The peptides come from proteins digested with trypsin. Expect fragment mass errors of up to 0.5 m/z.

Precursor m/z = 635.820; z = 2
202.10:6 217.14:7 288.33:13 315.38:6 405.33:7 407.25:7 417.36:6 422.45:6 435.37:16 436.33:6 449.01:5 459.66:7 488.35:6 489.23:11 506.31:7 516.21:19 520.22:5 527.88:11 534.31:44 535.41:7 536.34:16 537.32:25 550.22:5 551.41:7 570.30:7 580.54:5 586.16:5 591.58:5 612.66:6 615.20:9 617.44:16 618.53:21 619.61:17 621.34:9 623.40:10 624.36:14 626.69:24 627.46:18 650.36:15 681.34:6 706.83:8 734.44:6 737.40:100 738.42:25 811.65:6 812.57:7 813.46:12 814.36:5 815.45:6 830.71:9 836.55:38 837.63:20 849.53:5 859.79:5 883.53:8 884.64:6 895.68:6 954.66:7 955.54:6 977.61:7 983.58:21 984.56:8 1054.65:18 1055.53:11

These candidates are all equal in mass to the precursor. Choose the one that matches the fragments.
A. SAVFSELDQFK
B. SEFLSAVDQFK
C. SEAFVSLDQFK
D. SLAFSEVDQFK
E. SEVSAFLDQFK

C

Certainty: 0.99
Interpreted peaks: 537.32 y4, 650.36 y5, 737.40 y6, 836.55 y7, 983.58 y8, 1054.65 y9, 527.88 y9²⁺, 217.14 b2, 288.33 b3, 435.37 b4, 534.31 b5, 621.34 b6, 734.44 b7, 849.53 b8, 977.61 b9, 405.33 y3-NH3, 520.22 y4-NH3, 417.36 b4-H2O, 516.21 b5-H2O, 407.25 a4, 506.31 a5, 626.69 prec-H2O²⁺, 436.33 b4 M+1, 535.41 b5 M+1, 738.42 y6 M+1, 837.63 y7 M+1, 984.56 y8 M+1, 1055.53 y9 M+1